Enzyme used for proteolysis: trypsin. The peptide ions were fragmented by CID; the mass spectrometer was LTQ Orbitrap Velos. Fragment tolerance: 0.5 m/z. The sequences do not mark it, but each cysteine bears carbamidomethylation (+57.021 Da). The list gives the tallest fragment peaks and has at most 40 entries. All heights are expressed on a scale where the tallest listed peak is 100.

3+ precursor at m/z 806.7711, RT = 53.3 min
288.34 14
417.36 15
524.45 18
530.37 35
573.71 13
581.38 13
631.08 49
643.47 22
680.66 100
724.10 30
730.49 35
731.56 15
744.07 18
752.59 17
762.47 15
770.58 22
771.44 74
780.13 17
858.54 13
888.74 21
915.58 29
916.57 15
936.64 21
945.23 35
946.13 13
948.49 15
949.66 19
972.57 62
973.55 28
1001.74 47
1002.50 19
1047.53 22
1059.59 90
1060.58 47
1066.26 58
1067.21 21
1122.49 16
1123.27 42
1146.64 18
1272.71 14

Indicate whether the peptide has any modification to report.
No modifications to list.

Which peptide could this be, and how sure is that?
  AALEGQHIQVVNVSGGQSLLELR (confidence 99%)

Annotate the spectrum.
[(680.66, "b13^2+"), (1059.59, "y10"), (972.57, "y9"), (1066.26, "b21^2+"), (631.08, "b12^2+"), (1060.58, "y10 M+1"), (1001.74, "b20^2+"), (730.49, "y6"), (530.37, "y4"), (945.23, "b19^2+"), (724.10, "b14^2+"), (915.58, "y8"), (973.55, "y9 M+1"), (1047.53, "b10"), (643.47, "y5"), (888.74, "b18^2+"), (524.45, "b10^2+"), (1146.64, "b11"), (752.59, "b15^2+"), (1122.49, "b22^2+"), (948.49, "b9"), (731.56, "y6 M+1"), (417.36, "y3"), (916.57, "y8 M+1"), (288.34, "y2"), (1272.71, "y12"), (573.71, "b11^2+"), (858.54, "y7")]

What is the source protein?
Sarcosine oxidase subunit gamma (soxG, Q88R08), residues 113 to 135.

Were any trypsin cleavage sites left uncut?
No.

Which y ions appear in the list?
y2, y3, y4, y5, y6, y7, y8, y9, y10 and y12.